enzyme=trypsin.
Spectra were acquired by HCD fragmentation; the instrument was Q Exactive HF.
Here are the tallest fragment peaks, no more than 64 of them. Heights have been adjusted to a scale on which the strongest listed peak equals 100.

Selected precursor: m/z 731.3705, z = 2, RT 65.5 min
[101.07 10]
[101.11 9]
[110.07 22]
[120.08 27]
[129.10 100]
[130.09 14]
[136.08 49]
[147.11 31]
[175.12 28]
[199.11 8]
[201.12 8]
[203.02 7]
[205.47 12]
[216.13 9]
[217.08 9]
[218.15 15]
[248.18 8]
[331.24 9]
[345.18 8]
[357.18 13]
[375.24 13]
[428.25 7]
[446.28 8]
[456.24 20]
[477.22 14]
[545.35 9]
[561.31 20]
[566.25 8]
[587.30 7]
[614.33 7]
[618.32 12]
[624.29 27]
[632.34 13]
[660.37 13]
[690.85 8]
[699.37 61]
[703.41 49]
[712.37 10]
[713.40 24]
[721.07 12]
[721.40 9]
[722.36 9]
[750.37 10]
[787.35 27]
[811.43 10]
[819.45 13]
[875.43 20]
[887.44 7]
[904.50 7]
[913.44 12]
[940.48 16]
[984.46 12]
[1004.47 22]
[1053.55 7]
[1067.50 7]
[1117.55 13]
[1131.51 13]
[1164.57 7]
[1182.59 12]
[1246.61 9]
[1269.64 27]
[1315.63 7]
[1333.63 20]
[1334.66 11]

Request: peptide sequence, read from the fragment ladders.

With m/z 731.3705 and charge 2+, the precursor has a neutral mass of 1460.726 Da.

Reading from the C-terminal end, the y series starts at water plus a proton (19.018):
y1 147.11: +128.09 = K
y2 218.15: +71.04 = A
y3 331.24: +113.09 = L/I
y 712.37: +381.13 = residues not identified by this step
y 875.43: +163.06 = Y
y 1004.47: +129.04 = E
y 1117.55: +113.08 = L/I
y 1333.63: +216.08 = a gap consistent with D + T, or E + S
Gap between the last y ion and the whole peptide (MH+): 128.10 = K

b-ion ladder, read starting at the N-terminus, from a single proton (1.007):
b2 216.13: +215.12 = a gap consistent with K + S
b3 345.18: +129.05 = E
b5 587.30: +242.12 = a gap consistent with E + L/I, or K + N, or N + Q
b6 750.37: +163.07 = Y
b7 913.44: +163.07 = Y
b8 984.46: +71.02 = A
b9 1131.51: +147.05 = M(+15.99)
b11 1315.63: +184.12 = a gap consistent with A + L/I
Last b ion to whole peptide (MH+, less water): 128.09 = K

Given the precursor mass, the b ion at 216.13 and the y ion at 1333.63 break bonds that are 87.02 apart: S

The matched sequence, KSEIEYYAM(ox)LAK, has a theoretical mass of 1460.722 Da. The mass differences alone cannot distinguish L from I.

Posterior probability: 99%
Peaks accounted for: 147.11 y1; 218.15 y2; 331.24 y3; 712.37 y6; 875.43 y7; 1004.47 y8; 1117.55 y9; 1246.61 y10; 1333.63 y11; 216.13 b2; 345.18 b3; 587.30 b5; 750.37 b6; 913.44 b7; 984.46 b8; 1131.51 b9; 566.25 b9++; 1315.63 b11; 129.10 y1-H2O; 130.09 y1-NH3; 201.12 y2-NH3; 811.43 y7-CH4SO; 940.48 y8-CH4SO; 1269.64 y11-CH4SO; 199.11 b2-NH3; 1067.50 b9-CH4SO; 101.11 a1; 699.37 precursor-CH4SO++; 722.36 precursor-H2O++; 136.08 immonium Y